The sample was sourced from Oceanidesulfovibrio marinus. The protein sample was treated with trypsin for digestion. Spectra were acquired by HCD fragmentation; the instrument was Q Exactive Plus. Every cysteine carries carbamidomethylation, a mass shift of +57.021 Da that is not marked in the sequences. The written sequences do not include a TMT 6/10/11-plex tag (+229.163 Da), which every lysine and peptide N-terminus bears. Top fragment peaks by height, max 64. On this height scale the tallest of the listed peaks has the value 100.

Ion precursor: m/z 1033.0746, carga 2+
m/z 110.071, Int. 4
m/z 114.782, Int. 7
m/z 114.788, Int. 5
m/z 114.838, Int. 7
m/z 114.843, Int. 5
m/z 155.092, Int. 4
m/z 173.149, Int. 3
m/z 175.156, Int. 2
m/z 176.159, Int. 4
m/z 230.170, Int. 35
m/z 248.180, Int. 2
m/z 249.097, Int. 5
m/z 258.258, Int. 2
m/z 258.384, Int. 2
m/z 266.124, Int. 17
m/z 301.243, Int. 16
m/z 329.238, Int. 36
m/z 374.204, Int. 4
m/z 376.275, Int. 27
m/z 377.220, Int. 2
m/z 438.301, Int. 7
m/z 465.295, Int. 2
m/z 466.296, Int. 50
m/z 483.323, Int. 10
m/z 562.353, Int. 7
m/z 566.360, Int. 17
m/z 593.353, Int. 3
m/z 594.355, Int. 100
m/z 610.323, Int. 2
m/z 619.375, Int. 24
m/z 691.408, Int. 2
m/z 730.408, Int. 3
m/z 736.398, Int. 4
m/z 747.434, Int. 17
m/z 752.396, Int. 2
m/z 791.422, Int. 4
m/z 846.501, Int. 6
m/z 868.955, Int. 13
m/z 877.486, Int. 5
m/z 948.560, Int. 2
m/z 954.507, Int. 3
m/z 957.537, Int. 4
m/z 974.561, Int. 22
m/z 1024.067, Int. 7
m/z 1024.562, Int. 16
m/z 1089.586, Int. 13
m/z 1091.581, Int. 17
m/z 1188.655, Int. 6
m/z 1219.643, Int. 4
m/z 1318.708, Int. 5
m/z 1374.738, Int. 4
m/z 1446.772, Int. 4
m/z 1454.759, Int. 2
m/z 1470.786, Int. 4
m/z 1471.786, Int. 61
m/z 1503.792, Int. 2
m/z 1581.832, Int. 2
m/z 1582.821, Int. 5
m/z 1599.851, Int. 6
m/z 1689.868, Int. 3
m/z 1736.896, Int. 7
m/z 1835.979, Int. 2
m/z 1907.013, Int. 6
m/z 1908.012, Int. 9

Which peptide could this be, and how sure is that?
VHQPWVDQVQGWK
Reliability: confident, 99%

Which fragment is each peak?
- 594.36: b3
- 1471.79: y10
- 466.30: b2
- 329.24: b1
- 230.17: whole tag
- 376.28: y1
- 619.38: y3
- 974.56: y6
- 266.12: internal HQ
- 566.36: a3
- 1091.58: b7
- 747.43: y4
- 1024.56: prec-NH3++
- 301.24: a1
- 1089.59: y7
- 868.96: y12++
- 562.35: y2
- 438.30: a2
- 1024.07: prec-H2O++
- 1736.90: y12
- 1188.66: y8
- 846.50: y5
- 1599.85: y11
- 1582.82: y11-NH3
- 877.49: b5
- 1318.71: b9
- 957.54: y6-NH3
- 1446.77: b10
- 110.07: imm(H)
- 1219.64: b8
- 736.40: y10++
- 791.42: y11-H2O++
- 1374.74: y9
- 1689.87: b12
- 730.41: y4-NH3
- 691.41: b4
- 1454.76: y10-NH3
- 1581.83: y11-H2O
- 610.32: b8++
- 1503.79: b11
- 752.40: b11++